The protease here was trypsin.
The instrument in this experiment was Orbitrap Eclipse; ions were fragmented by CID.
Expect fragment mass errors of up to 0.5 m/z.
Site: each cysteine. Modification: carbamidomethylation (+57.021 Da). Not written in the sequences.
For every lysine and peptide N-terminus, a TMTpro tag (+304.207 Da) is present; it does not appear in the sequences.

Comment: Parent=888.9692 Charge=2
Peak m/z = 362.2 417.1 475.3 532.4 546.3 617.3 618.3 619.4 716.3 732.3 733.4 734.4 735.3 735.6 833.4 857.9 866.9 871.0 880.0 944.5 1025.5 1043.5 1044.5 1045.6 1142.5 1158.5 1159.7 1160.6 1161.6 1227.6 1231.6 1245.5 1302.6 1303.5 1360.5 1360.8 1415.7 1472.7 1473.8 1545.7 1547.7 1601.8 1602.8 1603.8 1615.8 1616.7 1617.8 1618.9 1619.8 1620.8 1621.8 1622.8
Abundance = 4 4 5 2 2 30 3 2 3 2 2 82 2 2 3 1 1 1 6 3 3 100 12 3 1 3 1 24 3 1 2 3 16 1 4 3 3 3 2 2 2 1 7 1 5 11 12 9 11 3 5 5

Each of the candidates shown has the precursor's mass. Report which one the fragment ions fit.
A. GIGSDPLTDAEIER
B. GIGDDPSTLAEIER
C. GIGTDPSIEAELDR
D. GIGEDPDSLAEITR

A, sequence GIGSDPLTDAEIER. b and y ions matched: 22 for A, 14 for B, 9 for C and 7 for D.

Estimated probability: 99%
Fragment matches:
ion	m/z
y9	1043.5
b5	734.4
y5	617.3
b9	1160.6
y12	1302.6
y9 isotope	1044.5
b13	1602.8
prec-H2O 2+	880.0
b2	475.3
b1	362.2
b11	1360.8
y11	1245.5
y9-H2O	1025.5
y10	1158.5
y13	1415.7
y7	833.4
b7	944.5
b8	1045.6
b9 isotope	1161.6
b5-H2O	716.3
y5 isotope	618.3
b12	1473.8
b10	1231.6
y4	546.3
y6	732.3
b5 isotope	735.3
b3	532.4
y10 isotope	1159.7
y11-H2O	1227.6
y12 isotope	1303.5
b13 isotope	1603.8
b9-H2O	1142.5